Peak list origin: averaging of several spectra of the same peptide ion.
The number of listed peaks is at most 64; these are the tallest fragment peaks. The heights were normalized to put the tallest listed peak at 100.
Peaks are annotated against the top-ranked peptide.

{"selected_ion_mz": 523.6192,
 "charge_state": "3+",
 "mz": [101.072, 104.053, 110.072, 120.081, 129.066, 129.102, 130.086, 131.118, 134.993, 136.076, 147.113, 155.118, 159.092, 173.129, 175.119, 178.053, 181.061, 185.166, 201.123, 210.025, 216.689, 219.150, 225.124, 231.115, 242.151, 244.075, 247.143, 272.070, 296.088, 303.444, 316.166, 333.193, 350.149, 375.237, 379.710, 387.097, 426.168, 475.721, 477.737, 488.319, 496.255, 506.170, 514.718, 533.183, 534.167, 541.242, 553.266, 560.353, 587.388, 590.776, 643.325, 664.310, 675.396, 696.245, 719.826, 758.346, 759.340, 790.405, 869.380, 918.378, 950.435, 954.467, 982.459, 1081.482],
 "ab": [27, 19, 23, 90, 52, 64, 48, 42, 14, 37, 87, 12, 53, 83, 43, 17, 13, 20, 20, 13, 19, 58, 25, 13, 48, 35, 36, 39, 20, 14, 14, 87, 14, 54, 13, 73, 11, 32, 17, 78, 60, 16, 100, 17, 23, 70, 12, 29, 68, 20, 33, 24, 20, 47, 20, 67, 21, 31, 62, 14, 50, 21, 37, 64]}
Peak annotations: [(175.119, "y1 +R"), (375.237, "y3 +VT"), (488.319, "y4 +L"), (587.388, "y5 +V"), (869.380, "b7"), (982.459, "b8 +I"), (954.467, "a8"), (120.081, "F immonium"), (136.076, "Y immonium")]
Peptide candidates:
* FYRSEEGIVLVTR (90%)
Mods: none
Chemical formula: C71H113N19O21
Monoisotopic mass: 1567.8358 Da
Explained intensity: 20%
Bonds covered: 5 of 12
Protein match: Glucose-1-phosphate adenylyltransferase (glgC, P0A6V1)
Position in protein: 407-419
Species: Escherichia coli
Residues whose order the peaks leave open: F1-G7, V11-T12

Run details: The sample was taken from Escherichia coli. For these spectra the fragmentation method was HCD.